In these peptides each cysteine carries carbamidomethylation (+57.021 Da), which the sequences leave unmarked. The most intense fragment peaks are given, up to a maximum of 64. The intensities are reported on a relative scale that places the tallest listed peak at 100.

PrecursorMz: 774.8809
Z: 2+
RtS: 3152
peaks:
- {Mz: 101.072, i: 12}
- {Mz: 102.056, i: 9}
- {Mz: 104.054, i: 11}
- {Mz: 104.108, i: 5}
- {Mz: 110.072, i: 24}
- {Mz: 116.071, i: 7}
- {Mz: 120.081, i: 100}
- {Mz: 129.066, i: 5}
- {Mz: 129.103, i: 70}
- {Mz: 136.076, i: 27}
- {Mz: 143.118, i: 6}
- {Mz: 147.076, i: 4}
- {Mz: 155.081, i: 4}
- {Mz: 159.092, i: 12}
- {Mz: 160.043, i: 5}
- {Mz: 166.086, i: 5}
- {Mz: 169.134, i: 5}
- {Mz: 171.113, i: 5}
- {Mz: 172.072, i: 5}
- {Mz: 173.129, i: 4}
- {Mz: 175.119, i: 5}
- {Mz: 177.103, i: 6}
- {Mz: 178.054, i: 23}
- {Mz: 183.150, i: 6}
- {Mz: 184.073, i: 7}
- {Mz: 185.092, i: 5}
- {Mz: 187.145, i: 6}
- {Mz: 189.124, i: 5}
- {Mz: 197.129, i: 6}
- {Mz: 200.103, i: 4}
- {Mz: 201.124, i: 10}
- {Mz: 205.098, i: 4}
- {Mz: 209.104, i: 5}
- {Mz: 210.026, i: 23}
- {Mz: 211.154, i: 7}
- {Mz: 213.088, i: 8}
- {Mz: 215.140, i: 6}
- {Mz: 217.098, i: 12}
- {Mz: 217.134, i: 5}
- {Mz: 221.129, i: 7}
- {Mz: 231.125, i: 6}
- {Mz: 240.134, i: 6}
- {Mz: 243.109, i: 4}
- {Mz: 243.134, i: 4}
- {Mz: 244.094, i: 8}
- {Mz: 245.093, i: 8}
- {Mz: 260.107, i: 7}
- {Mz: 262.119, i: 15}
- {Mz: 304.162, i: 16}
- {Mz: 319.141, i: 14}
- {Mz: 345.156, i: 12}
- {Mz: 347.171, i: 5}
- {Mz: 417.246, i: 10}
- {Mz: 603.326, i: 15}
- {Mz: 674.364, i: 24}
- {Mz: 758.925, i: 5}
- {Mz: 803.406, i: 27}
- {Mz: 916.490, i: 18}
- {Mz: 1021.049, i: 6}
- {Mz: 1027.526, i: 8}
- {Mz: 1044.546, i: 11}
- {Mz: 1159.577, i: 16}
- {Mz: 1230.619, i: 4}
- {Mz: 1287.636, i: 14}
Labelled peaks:
304.162	y2 +RE
417.246	y3 +I
603.326	y4 +W
674.364	y5 +A
803.406	y6 +E
916.490	y7 +L
1044.546	y8 +Q
1159.577	y9 +D
1230.619	y10 +A
1287.636	y11 +G
262.119	b2 +FN
319.141	b3 +G
1027.526	y8-NH3
245.093	b2-NH3
129.066	int. GA
172.072	int. NG
215.140	int. LE-CO
243.109	int. NGA
243.134	int. LE
244.094	int. DQ
101.072	Imm-Q
102.056	Imm-E
120.081	Imm-F
159.092	Imm-W
Likeliest peptide: FNGADQLEAWIRE (99%)
Mods: none; Precursor mass error: +6.7 ppm; Explained intensity: 49%; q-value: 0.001; Precursor neutral mass: 1547.747 Da

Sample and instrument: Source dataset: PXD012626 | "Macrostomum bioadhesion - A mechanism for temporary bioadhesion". The origin of the sample is Macrostomum lignano. The sample: strain: DV1; material: tail tissue; extract: deglycosylated. Peptides were generated by digestion with Lys-N. The fragmentation method was HCD, and the measurements were made on Q Exactive.